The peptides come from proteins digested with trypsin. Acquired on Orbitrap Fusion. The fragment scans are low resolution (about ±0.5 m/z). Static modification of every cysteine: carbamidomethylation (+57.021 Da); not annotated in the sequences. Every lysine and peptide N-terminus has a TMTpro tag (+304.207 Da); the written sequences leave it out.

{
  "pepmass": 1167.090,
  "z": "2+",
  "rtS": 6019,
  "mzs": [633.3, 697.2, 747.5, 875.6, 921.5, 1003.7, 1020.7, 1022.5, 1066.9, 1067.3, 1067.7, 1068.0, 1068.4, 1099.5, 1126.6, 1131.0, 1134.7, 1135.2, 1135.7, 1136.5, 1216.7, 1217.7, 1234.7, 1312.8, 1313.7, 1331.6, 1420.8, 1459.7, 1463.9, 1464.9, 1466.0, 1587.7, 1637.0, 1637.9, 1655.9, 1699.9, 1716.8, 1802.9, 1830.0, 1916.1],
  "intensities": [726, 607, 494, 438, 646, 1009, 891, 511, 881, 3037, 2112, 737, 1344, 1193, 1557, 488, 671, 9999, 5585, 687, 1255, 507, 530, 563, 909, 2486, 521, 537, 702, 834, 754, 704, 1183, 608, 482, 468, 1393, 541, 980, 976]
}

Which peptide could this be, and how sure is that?
ILFNEVTIGETDNM[Oxidation]FNR (prob. 0.99)

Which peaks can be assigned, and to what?
- y5, 697.2
- y9, 1099.5
- y11, 1313.7
- y14, 1655.9
- y15, 1802.9
- y16, 1916.1
- b5, 921.5
- b6, 1020.7
- b8, 1234.7
- b10, 1420.8
- b12, 1637.0
- b6-NH3, 1003.7
- b8-H2O, 1216.7

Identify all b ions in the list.
b5, b6, b8, b10 and b12.

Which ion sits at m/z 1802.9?
The peak at m/z 1802.9 belongs to y15, i.e. the last 15 residues (FNEVTIGETDNMFNR), charge 1+.